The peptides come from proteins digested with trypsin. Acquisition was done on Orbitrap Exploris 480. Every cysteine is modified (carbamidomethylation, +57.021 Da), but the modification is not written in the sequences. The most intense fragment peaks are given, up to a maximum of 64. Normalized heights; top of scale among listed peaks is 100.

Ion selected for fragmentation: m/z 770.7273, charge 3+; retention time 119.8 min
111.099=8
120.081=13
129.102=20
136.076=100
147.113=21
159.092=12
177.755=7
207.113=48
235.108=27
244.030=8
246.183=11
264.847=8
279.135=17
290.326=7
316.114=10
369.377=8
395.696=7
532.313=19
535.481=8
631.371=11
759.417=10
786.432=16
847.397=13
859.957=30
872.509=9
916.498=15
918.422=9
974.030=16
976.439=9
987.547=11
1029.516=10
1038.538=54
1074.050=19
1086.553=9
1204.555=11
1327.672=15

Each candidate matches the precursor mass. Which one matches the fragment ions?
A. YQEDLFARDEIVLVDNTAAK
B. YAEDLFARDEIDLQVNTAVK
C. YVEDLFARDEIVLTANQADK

Best fit: B

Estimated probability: 99%
Peak identities:
147.113,y1
246.183,y2
532.313,y5
631.371,y6
872.509,y8
987.547,y9
786.432,y14++
859.957,y15++
916.498,y16++
974.030,y17++
1038.538,y18++
1074.050,y19++
235.108,b2
129.102,y1-H2O
1327.672,y12-NH3
1029.516,y18-H2O++
207.113,a2
316.114,int AED
120.081,imm. F
136.076,imm. Y